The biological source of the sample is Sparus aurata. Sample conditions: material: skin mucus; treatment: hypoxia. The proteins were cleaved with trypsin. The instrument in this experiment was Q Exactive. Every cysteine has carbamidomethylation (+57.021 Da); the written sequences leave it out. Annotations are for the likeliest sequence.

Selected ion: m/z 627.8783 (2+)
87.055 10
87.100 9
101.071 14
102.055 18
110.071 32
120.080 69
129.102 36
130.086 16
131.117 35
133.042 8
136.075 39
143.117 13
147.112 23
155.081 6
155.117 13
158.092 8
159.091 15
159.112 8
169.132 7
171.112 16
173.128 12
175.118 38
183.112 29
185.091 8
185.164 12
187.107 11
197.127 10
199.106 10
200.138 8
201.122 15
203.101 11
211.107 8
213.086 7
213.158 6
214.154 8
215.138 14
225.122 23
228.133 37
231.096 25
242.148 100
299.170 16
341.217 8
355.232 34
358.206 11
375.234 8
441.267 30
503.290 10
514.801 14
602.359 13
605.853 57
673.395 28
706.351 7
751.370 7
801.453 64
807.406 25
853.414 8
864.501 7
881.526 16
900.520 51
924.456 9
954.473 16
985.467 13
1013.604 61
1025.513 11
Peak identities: 175.118 y1 +R | 375.234 y3 +SI | 503.290 y4 +Q | 602.359 y5 +V | 673.395 y6 +A | 801.453 y7 +Q | 900.520 y8 +V | 1013.604 y9 +L | 242.148 b2 +LQ | 355.232 b3 +L | 158.092 y1-NH3 | 358.206 y3-NH3 | 225.122 b2-NH3 | 214.154 a2 | 341.217 internal QLV | 101.071 immonium Q
Peptide: LQLVQAVQSIR, probability 99%
Modified residues: none
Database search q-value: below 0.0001
Taxon: Sparus aurata
Precursor neutral mass: 1253.742 Da
Residues whose order the peaks leave open: L1-Q2, S9-I10
Probable co-eluting peptide: LNAFGNSFLNR (2+), giving 228.133 b2 | 299.170 b3 | 807.406 y7 | 954.473 y8 | 1025.513 y9